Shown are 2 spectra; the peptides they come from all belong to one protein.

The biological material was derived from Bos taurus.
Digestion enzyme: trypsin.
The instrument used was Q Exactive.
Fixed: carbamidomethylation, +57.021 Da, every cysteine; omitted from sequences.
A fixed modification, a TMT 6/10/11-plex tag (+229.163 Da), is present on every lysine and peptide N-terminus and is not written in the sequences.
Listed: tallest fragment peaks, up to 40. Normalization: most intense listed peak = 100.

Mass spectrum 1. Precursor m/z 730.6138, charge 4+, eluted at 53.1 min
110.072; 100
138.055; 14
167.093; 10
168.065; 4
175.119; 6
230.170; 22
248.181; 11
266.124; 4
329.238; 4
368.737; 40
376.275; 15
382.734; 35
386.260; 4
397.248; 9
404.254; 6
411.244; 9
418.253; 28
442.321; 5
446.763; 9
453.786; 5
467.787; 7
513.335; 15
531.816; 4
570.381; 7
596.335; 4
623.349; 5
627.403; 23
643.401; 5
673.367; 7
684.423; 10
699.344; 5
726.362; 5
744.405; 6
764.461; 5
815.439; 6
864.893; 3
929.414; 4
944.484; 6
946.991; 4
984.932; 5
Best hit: VLQGHAVQETDDTSHQEAACHK (high)
Assigned peaks: 110.07: immonium H; 382.73: b5^2; 418.25: b6^2; 627.40: b4; 230.17: tag ion; 513.34: y2; 376.28: y1; 673.37: y3; 570.38: b3; 467.79: b7^2; 944.48: y6; 815.44: y5; 744.41: y4; 984.93: y15-NH3^2; 726.36: precursor-NH3^4; 699.34: y10^2; 442.32: b2; 764.46: b5; 596.34: b9^2; 531.82: b8^2; 329.24: b1; 266.12: int HQ; 929.41: y14^2; 864.89: y13^2

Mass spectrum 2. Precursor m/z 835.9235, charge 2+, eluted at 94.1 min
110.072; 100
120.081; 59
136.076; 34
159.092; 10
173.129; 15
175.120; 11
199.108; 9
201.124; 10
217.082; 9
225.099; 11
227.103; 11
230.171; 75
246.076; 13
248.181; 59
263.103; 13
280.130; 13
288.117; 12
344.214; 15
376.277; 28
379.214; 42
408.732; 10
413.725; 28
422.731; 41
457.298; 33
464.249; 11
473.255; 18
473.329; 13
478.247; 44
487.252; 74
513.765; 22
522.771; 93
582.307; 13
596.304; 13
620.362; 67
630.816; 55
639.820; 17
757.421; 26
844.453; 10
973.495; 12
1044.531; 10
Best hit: NLYHSEAFSINF (high)
Assigned peaks: 110.07: immonium H; 522.77: b7^2; 230.17: tag ion; 487.25: b6^2; 620.36: b3; 120.08: immonium F; 630.82: b9-H2O^2; 478.25: b6-H2O^2; 136.08: immonium Y; 457.30: b2; 757.42: b4; 513.77: b7-H2O^2; 639.82: b9^2; 344.21: b1; 173.13: int SI-CO; 263.10: y2-NH3; 596.30: b8^2; 280.13: y2; 288.12: int SEA; 973.50: b6; 225.10: int HS; 1044.53: b7; 201.12: int SI; 844.45: b5; 217.08: int SE

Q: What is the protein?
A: Alpha-1-antiproteinase (SERPINA1, P34955).

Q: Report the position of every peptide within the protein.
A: VLQGHAVQETDDTSHQEAACHK (26-47), NLYHSEAFSINF (158-169).

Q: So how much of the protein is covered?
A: They cover 8% of the protein, 34 of its 416 residues.